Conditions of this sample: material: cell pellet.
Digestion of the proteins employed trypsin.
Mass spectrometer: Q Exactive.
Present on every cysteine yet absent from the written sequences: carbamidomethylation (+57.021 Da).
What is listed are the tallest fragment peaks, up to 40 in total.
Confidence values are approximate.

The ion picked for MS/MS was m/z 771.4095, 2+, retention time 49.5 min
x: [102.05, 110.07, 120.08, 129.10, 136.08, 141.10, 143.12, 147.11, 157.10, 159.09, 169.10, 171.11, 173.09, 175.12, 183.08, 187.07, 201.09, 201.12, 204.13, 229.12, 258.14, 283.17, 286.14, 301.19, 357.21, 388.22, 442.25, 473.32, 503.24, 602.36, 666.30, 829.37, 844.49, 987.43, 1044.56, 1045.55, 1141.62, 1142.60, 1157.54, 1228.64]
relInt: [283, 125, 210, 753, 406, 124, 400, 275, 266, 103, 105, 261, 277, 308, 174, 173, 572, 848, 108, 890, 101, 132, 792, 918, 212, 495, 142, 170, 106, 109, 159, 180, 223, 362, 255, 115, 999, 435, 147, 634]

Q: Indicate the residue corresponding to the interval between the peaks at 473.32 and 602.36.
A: Spacing 129.04 -> glutamate (E), residue mass 129.04.

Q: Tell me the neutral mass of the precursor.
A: 1540.804 Da; that is (m/z − 1.00728) times 2.

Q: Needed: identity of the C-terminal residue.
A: Residue: arginine (R).

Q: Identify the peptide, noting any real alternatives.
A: {"EAISPAEELEGLKR": "almost certain"}

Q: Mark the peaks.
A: 175.12 = y1 +R, 473.32 = y4 +GLK, 602.36 = y5 +E, 844.49 = y7 +EL, 1044.56 = y9 +AE, 1141.62 = y10 +P, 1228.64 = y11 +S, 201.09 = b2 +EA, 183.08 = b2-H2O, 102.05 = a1, 173.09 = a2
Likely co-fragmented peptide: VEGVGISAYYDSPGK, 2+, precursor 771.38. Ions: 147.11 = y1, 204.13 = y2, 229.12 = b2, 286.14 = b3, 301.19 = y3, 388.22 = y4, 503.24 = y5, 666.30 = y6, 829.37 = y7, 987.43 = y9, 1157.54 = y11